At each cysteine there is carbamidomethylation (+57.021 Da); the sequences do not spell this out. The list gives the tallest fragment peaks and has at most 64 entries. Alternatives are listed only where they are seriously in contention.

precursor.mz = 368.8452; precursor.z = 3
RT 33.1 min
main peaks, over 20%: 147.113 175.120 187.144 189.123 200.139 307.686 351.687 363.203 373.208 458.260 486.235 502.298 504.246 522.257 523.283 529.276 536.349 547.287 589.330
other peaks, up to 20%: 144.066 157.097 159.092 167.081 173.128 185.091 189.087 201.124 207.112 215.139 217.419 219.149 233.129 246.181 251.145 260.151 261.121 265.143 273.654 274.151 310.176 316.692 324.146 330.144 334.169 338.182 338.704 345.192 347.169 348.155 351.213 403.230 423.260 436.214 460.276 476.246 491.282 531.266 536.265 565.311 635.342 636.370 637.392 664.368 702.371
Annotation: 175.120 is y1+, 338.182 is y2+, 565.311 is y4+, 702.371 is y5+, 351.687 is y5++, 436.214 is y6-NH3++, 189.087 is a2+, 159.092 is imm(W)
Sequences that fit:
#1 DTWHQVYR: fairly confident, 90%
Elemental formula: C50H69N15O14; Precursor error: -1.0 ppm; Share of listed intensity explained: 12%; From protein: Dynamin-like GTPase OPA1, mitochondrial (OPA1, A0A3Q1LJL3); Taxon: Bos taurus; Neutral mass: 1103.514 Da

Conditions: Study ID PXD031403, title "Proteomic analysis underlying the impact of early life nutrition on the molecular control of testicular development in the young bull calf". The specimen is from Bos taurus. Recorded for this sample: material: testes parenchyma. The digest was prepared with trypsin. Measured on Q Exactive (HCD).